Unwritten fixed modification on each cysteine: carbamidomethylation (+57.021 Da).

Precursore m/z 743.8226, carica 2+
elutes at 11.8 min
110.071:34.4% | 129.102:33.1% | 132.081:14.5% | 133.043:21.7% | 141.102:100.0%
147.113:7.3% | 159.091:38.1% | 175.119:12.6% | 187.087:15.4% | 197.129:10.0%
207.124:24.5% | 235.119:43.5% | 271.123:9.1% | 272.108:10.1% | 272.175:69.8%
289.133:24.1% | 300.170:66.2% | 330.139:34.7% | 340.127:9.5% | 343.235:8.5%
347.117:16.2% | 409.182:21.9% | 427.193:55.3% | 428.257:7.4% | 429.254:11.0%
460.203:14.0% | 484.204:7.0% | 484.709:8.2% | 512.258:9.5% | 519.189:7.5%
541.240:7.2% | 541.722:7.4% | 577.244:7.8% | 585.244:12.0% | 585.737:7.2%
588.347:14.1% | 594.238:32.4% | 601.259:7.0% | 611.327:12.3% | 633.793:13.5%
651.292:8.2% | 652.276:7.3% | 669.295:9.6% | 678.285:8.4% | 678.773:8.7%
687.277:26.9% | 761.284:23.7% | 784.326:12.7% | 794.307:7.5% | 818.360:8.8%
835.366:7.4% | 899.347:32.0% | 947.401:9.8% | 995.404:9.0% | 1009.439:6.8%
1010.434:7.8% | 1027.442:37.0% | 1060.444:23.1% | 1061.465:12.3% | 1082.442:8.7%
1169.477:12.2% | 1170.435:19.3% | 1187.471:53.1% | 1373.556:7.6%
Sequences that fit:
  IWCKDDQNPHSS 99%
Mods: only the fixed ones
Elemental formula: C62H91N19O22S
Mass error: -0.0 ppm
Intensity explained: 66%
Bonds covered: 9 of 11
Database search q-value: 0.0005
Precursor neutral mass: 1485.631 Da
Peak identities: 110.071 -> imm H, 133.043 -> imm C(cam), 159.091 -> imm W, 207.124 -> internal-PH-CO, 235.119 -> internal-PH, 272.175 -> a2, 289.133 -> internal-CK, 300.170 -> b2, 330.139 -> y3, 347.117 -> internal-WC, 409.182 -> y4-H2O, 427.193 -> y4, 460.203 -> b3, 519.189 -> internal-CKDD, 541.240 -> y5, 585.244 -> y10-H2O^2+, 585.737 -> y10-NH3^2+, 594.238 -> y10^2+, 651.292 -> y6-H2O, 652.276 -> y6-NH3, 669.295 -> y6, 678.285 -> y11-H2O^2+, 678.773 -> y11-NH3^2+, 687.277 -> y11^2+, 784.326 -> y7, 818.360 -> b6, 899.347 -> y8, 1009.439 -> y9-H2O, 1010.434 -> y9-NH3, 1027.442 -> y9, 1060.444 -> b8, 1169.477 -> y10-H2O, 1170.435 -> y10-NH3, 1187.471 -> y10, 1373.556 -> y11

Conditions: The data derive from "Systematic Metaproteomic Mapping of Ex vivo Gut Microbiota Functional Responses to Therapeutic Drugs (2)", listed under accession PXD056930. Recorded for this sample: organism: human gut metagenome; material: feces (ex vivo cultured gut microbiota). Digestion: trypsin. Spectra were acquired by HCD fragmentation; the instrument was Orbitrap Exploris 480.